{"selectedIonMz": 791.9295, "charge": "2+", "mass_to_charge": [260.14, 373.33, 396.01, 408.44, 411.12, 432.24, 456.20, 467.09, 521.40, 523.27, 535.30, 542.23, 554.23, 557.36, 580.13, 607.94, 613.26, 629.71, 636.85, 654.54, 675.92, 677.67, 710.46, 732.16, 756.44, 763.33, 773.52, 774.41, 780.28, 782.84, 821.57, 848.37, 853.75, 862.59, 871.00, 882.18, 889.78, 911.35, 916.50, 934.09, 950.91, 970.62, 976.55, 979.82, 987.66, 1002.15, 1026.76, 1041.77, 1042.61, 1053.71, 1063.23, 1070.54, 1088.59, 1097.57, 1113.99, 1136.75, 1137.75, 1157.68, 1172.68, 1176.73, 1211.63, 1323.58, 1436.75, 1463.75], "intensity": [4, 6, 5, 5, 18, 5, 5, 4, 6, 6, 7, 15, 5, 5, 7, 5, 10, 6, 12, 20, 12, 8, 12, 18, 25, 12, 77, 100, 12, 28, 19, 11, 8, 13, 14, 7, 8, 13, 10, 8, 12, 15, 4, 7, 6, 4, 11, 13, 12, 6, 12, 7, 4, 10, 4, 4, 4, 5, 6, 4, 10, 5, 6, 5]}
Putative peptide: [Gln->pyro-Glu]-QAEVMAQDAVALLLK 0.99
Mods: cyclisation to pyroglutamate on the N-terminus; Elemental formula: C70H119N17O22S; Theoretical neutral mass: 1581.8436 Da; Precursor error: +0.5 ppm; Explained intensity: 23%; Cleavages seen: 9 of 14; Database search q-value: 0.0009; Measured neutral mass: 1581.844 Da; Order not shown by the fragments: Q1-E3, Q7-V10
Fragment assignments: y2 at 260.14, y3 at 373.33, b4 at 411.12, y10(2+) at 521.40, b5 at 542.23, y5 at 557.36, b6 at 613.26, y12(2+) at 636.85, y7-17 at 710.46, precursor-18(2+) at 782.84, y9 at 970.62, y10 at 1041.77, b11 at 1097.57, y11 at 1172.68, b13 at 1323.58, b14 at 1436.75

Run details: The sample material stems from Arabidopsis thaliana. The proteins underwent trypsin digestion. The instrument used was LTQ Orbitrap Velos. The fragment scans are low resolution (about ±0.5 m/z).